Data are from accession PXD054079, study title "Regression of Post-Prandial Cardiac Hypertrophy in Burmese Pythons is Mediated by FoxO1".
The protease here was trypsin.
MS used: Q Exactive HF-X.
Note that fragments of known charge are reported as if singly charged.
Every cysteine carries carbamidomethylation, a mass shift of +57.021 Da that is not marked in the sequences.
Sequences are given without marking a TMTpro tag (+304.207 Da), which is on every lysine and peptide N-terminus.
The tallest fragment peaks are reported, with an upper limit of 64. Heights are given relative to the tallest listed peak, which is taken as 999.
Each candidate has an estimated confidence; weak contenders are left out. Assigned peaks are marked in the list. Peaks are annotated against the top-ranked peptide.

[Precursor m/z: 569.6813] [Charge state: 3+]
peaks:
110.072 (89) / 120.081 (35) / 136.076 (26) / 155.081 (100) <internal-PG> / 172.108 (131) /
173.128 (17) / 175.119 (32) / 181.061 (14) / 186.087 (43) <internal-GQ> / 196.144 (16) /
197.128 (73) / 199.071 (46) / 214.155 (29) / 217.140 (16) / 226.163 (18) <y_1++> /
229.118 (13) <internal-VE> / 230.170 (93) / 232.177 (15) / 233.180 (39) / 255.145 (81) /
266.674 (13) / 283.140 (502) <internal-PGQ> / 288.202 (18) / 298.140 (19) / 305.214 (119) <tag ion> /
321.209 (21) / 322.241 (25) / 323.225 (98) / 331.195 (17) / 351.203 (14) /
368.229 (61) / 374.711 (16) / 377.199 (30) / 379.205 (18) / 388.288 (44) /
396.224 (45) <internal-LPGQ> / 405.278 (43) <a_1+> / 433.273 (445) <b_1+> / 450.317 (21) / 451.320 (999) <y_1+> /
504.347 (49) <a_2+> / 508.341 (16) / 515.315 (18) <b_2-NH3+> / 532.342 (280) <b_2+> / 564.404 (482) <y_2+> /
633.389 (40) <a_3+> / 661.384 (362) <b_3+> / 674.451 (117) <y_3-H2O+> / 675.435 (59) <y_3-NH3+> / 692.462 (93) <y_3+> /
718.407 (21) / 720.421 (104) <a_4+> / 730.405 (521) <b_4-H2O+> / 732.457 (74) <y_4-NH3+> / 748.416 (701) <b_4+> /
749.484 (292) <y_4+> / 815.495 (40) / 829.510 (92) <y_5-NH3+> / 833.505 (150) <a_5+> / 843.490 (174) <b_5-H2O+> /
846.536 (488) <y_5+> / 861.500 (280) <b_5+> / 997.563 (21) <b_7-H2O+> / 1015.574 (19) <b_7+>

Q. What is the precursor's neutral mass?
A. Neutral mass = 3 × (m/z − 1.00728) = 1706.022 Da.

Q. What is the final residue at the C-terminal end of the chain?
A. The residue is lysine (K).

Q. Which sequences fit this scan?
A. QVESLPGQIK, 0.99

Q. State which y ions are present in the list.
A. y1, y2, y3, y4 and y5.

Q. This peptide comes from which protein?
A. SUN domain-containing protein 2-like (LOC103056153, A0A9F3QS60), residues 435 to 444.

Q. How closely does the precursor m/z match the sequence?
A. -0.2 ppm, based on a calculated m/z of 569.6814.